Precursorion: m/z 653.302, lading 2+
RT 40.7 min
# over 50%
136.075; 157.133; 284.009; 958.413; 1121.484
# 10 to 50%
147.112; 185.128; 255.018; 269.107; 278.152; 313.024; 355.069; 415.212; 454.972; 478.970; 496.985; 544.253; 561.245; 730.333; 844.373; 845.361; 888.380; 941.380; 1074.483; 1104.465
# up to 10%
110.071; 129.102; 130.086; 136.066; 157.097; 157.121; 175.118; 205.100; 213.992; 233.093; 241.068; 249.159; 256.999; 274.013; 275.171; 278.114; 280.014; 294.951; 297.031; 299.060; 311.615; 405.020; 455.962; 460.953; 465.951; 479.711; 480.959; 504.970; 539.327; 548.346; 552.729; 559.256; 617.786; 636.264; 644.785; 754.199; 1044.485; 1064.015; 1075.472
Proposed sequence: ALYNNWEHMK
How sure: 99%
Theoretical neutral mass: 1304.5972 Da
Cleavages seen: 9 of 9
Precursor neutral mass: 1304.589 Da
Peak assignments: 147.11 y1, 278.15 y2, 415.21 y3, 544.25 y4, 730.33 y5, 844.37 y6, 958.41 y7, 479.71 y7^2, 1121.48 y8, 561.25 y8^2, 617.79 y9^2, 185.13 b2, 129.10 y1-18, 130.09 y1-17, 552.73 y8-17^2, 559.26 b5-17, 157.13 a2, 644.79 p-17^2, 269.11 internal HM, 278.11 internal YN, 110.07 imm. H, 136.08 imm. Y

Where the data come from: Organism of origin: Homo sapiens. Fragmented by HCD.